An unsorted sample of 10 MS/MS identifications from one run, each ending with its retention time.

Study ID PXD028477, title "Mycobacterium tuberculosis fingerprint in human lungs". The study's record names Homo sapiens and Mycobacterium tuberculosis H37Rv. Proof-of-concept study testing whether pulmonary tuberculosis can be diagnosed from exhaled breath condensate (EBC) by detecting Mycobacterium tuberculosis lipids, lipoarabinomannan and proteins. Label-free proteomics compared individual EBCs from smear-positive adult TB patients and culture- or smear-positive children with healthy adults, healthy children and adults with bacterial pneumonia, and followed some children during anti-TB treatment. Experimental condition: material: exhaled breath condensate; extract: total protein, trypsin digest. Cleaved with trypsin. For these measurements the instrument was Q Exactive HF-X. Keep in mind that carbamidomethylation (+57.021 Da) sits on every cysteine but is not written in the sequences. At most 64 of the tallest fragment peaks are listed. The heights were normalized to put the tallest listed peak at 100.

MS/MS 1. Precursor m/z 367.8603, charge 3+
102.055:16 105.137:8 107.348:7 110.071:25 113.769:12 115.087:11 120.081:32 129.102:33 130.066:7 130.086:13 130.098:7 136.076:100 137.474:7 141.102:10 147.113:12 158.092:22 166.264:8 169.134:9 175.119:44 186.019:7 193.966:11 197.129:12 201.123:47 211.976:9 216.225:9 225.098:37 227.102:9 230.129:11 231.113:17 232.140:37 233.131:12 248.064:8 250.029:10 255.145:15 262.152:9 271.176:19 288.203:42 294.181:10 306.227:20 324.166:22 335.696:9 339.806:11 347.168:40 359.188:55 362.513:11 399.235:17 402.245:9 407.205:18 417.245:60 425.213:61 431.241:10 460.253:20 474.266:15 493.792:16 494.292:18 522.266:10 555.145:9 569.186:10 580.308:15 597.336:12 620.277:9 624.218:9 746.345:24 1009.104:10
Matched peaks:
y1 +R: 175.119
y2 +L: 288.203
y3 +E: 417.245
y4 +Y: 580.308
b2 +SH: 225.098
b3 +V: 324.166
b4 +T: 425.213
b5 +P: 522.266
y1-17: 158.092
y2-17: 271.176
y3-18: 399.235
b4-18: 407.205
immonium E: 102.055
immonium H: 110.071
immonium Y: 136.076
Proposed peptide: SHVTPYELR
Confidence: 0.99
Recorded at 20.7 min

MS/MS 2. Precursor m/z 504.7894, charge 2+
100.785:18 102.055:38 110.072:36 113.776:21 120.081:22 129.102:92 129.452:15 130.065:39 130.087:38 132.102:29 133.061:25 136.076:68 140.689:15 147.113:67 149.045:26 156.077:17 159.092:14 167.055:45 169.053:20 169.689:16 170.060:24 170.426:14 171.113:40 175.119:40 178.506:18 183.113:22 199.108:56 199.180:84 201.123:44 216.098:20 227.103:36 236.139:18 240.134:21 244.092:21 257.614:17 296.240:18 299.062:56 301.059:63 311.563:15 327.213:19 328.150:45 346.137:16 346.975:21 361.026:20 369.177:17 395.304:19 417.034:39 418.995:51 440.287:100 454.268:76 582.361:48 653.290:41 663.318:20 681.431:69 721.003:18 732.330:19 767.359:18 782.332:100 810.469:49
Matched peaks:
y1 +K: 147.113
y4 +PPV: 440.287
y6 +AA: 582.361
y7 +V: 681.431
y8 +E: 810.469
y9(2+) +P: 454.268
b2 +TP: 199.108
b3 +E: 328.150
y1-18: 129.102
y1-17: 130.087
a2: 171.113
int. AAP: 240.134
immonium E: 102.055
Proposed peptide: TPEVAAPPVK
Confidence: 0.99
Recorded at 22.7 min

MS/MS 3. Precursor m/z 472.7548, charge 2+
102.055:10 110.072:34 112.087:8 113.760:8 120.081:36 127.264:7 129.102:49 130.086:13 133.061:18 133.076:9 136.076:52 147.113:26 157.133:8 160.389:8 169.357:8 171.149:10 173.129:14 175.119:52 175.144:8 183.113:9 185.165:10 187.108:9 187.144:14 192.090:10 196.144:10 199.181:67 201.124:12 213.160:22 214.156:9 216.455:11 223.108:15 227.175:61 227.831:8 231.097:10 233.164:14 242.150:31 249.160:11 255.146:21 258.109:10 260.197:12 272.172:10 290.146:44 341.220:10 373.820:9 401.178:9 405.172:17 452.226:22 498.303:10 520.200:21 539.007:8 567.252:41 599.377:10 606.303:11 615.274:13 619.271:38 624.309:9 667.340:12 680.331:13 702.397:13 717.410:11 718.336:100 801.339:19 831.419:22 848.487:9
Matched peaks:
y1 +R: 175.119
y2 +D: 290.146
y3 +D: 405.172
y4 +D: 520.200
y5 +V: 619.271
y6 +V: 718.336
y7 +L: 831.419
b2 +IL: 227.175
a2: 199.181
immonium R-17: 112.087
Proposed peptide: ILVVDDDR
Confidence: 0.99
Recorded at 26.3 min

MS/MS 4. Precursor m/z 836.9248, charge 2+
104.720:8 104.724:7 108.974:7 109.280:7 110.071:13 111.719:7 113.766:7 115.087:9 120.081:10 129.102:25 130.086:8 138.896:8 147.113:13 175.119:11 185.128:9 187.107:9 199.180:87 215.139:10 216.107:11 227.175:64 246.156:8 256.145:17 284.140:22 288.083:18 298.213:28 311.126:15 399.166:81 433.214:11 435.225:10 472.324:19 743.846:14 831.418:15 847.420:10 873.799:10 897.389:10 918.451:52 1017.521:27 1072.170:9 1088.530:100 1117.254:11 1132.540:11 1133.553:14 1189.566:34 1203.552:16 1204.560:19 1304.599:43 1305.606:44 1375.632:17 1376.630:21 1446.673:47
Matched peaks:
y1 +R: 175.119
y2 +A: 246.156
y4 +LI: 472.324
y7 +DED: 831.418
y8 +S: 918.451
y9 +V: 1017.521
y10 +D: 1132.540
y11 +G: 1189.566
y12 +D: 1304.599
y13 +A: 1375.632
y14 +A: 1446.673
b2 +II: 227.175
b3 +A: 298.213
a2: 199.180
int. IA: 185.128
int. VS: 187.107
int. DGD: 288.083
y10+i: 1133.553
y12+i: 1305.606
y13+i: 1376.630
Proposed peptide: IIAADGDVSDEDLIAR
Confidence: 0.99
Recorded at 44.8 min

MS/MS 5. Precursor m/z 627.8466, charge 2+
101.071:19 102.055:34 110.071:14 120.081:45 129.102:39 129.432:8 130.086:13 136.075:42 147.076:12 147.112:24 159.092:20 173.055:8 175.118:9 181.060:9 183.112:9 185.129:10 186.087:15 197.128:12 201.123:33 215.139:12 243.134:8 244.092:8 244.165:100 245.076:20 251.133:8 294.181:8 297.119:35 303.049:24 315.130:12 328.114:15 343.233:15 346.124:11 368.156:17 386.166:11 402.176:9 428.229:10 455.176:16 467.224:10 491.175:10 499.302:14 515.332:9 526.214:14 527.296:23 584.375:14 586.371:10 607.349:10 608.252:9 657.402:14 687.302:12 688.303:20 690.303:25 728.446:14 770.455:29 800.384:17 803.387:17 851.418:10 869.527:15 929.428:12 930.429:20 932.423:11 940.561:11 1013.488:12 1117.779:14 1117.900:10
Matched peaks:
y1 +K: 147.112
y2 +P: 244.165
y3 +V: 343.233
y6 +LGA: 584.375
y7 +W: 770.455
y8 +V: 869.527
y9 +A: 940.561
b3 +EGQ: 315.130
b4 +A: 386.166
y1-18: 129.102
y1-17: 130.086
b3-18: 297.119
b4-18: 368.156
b5-18: 467.224
a1: 102.055
int. WLGA: 428.229
immonium Q: 101.071
immonium W: 159.092
Proposed peptide: EGQAVWLGAVPK
Confidence: 0.99
Recorded at 47.1 min

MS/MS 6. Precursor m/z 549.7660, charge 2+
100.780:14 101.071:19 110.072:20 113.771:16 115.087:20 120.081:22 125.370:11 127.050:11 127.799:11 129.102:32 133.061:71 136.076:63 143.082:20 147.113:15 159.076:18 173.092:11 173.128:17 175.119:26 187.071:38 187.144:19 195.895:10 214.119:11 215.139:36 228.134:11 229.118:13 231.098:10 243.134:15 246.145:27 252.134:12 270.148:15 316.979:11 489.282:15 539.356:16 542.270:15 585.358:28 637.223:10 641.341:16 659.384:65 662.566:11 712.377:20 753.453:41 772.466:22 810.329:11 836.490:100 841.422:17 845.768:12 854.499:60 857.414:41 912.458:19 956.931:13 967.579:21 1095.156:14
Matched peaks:
y1 +R: 175.119
y4 +GFY: 542.270
y5 +V: 641.341
y6 +A: 712.377
y7 +E: 841.422
y8 +A: 912.458
b2 +DA: 187.071
a2: 159.076
int. AVG: 228.134
immonium F: 120.081
immonium Y: 136.076
Proposed peptide: DAAEAVGFYR
Confidence: 0.99
Recorded at 36.2 min

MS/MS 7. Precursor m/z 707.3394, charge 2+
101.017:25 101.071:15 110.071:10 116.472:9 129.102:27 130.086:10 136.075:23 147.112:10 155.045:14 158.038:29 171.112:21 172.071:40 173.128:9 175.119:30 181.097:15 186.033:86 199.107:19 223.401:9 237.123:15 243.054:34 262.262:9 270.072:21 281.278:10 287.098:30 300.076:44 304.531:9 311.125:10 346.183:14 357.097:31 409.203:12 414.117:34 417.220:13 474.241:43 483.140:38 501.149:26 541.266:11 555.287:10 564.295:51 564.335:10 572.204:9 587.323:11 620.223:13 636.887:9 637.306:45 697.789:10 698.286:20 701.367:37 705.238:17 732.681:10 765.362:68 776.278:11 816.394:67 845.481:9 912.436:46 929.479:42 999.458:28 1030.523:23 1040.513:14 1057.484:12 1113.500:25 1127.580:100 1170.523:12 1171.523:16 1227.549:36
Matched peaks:
y1 +R: 175.119
y3 +GN: 346.183
y4 +A: 417.220
y5 +G: 474.241
y6 +L: 587.323
y7 +N: 701.367
y8 +D: 816.394
y9 +I: 929.479
y10 +T: 1030.523
y11 +P: 1127.580
y11(2+): 564.295
b2 +NG: 172.071
b3 +D: 287.098
y11-18(2+): 555.287
b2-17: 155.045
b3-17: 270.072
Proposed peptide: NGDPTIDNLGAGNR
Confidence: 0.99
Recorded at 26.2 min

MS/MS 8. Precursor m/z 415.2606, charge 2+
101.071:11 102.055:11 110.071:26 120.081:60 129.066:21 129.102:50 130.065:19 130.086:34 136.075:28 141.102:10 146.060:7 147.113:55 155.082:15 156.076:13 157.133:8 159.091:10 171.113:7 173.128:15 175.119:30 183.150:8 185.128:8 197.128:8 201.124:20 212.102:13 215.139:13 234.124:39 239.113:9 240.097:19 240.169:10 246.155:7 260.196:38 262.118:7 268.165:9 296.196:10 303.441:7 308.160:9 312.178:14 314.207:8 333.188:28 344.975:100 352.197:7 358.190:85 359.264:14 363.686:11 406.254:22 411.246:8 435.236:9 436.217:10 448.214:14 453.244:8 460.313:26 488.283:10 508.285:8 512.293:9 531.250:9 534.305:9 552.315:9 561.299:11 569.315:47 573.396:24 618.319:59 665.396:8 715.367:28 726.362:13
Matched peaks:
y1 +K: 147.113
y2 +L: 260.196
y3 +V: 359.264
y4 +T: 460.313
y5 +L: 573.396
y1-18: 129.102
y1-17: 130.086
b2-18: 239.113
b2-17: 240.097
b3-18: 352.197
b4-18: 453.244
b5-18: 552.315
b6-18: 665.396
a1: 101.071
precursor-18(2+): 406.254
int. LTV-18: 296.196
int. LTV: 314.207
Proposed peptide: QQLTVLK
Confidence: 0.99
Recorded at 24.4 min

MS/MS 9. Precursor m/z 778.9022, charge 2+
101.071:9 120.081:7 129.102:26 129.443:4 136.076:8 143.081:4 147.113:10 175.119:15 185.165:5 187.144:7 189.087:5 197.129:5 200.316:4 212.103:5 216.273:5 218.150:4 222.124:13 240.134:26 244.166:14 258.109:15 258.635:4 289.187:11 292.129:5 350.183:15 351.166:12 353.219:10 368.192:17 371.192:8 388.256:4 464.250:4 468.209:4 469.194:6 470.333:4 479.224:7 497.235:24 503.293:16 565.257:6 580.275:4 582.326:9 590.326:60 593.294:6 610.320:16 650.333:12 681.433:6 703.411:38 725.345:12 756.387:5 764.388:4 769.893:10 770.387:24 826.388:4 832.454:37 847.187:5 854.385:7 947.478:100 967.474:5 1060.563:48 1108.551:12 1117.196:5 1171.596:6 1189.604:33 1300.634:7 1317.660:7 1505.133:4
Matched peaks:
y1 +R: 175.119
y4 +TNI: 503.293
y5 +S: 590.326
y6 +I: 703.411
y7 +E: 832.454
y8 +D: 947.478
y9 +L: 1060.563
y10 +E: 1189.604
y11 +Q: 1317.660
b2 +[-17.0265]-QK: 240.134
b3 +Q: 368.192
b4 +E: 497.235
b5 +L: 610.320
b6 +D: 725.345
b7 +E: 854.385
b8 +I: 967.474
y10-18: 1171.596
y11-17: 1300.634
y11-18(2+): 650.333
b2-18: 222.124
b3-18: 350.183
b3-17: 351.166
b4-18: 479.224
b5-17: 593.294
a5: 582.326
a7: 826.388
precursor-18(2+): 769.893
precursor-17(2+): 770.387
int. ST: 189.087
int. QE: 258.109
int. QEL: 371.192
immonium Q: 101.071
Proposed peptide: [-17.0265]-QKQELDEISTNIR
Confidence: 0.99
Recorded at 42.0 min

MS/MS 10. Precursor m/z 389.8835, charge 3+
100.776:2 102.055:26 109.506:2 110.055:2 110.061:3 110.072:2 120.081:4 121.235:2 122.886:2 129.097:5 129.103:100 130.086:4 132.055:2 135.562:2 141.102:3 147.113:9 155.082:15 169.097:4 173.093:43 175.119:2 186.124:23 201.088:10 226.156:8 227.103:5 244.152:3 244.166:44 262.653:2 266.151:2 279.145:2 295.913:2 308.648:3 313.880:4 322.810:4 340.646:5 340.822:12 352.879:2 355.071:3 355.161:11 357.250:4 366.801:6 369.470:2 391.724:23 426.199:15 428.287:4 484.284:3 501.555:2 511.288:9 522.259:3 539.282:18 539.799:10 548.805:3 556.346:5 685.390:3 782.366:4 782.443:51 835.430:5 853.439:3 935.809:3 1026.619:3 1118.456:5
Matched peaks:
y1 +K: 147.113
y2 +P: 244.166
y3 +L: 357.250
y4 +A: 428.287
y5 +Q: 556.346
y6 +E: 685.390
y7 +P: 782.443
y7(2+): 391.724
y9(2+) +GK: 484.284
y10(2+) +E: 548.805
b2 +AE: 201.088
y1-18: 129.103
y1-17: 130.086
y2-18: 226.156
y10-18(2+): 539.799
a2: 173.093
int. PEQ: 355.161
int. PEQA: 426.199
int. PEQAL: 539.282
immonium E: 102.055
Proposed peptide: AEGKPEQALPK
Confidence: 0.99
Recorded at 15.0 min